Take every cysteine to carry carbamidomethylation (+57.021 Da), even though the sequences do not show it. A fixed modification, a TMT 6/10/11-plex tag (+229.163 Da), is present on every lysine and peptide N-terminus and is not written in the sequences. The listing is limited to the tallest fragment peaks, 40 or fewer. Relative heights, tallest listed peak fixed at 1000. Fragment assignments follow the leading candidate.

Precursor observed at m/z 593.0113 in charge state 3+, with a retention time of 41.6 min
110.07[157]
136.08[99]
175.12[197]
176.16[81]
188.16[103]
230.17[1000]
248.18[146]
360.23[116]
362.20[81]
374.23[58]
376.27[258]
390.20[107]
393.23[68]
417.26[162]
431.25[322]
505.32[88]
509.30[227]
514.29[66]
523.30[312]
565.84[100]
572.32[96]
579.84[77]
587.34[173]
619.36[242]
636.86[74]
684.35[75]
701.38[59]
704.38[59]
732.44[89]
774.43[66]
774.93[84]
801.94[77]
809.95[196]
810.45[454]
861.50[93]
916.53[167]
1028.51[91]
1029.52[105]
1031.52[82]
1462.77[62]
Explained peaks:
376.27: y1
505.32: y2
619.36: y3
732.44: y4
916.53: y6
390.20: b1
374.23: b2 2+
861.50: b3
431.25: b3 2+
523.30: b5 2+
579.84: b6 2+
636.86: b7 2+
701.38: b8 2+
514.29: b5-H2O 2+
362.20: a1
587.34: prec-NH3 3+
230.17: cleaved tag
Proposed peptides: {"CKNPSINEK": "99%"}
Elemental formula: C68[13C]12H136N17[15N]3O22S; Monoisotopic mass: 1776.0172 Da; Error: -2.9 ppm; Explained intensity: 53%; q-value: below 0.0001; Protein match: Interactor protein for cytohesin exchange factors 1 (Ipcef1, Q5DU31); Residues: 320-328

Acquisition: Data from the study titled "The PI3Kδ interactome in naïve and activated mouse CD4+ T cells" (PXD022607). Source species: Mus musculus. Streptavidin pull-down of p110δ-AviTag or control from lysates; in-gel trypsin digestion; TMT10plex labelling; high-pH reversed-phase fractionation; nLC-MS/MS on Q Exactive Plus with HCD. Sample conditions: material: CD4+ T cell blasts; extract: streptavidin affinity purification; mixed: p110δ-AviTag vs control pull-down, unstimulated vs TCR-stimulated. Proteolytic enzyme: trypsin. The instrument was Q Exactive Plus, and the fragmentation method was HCD.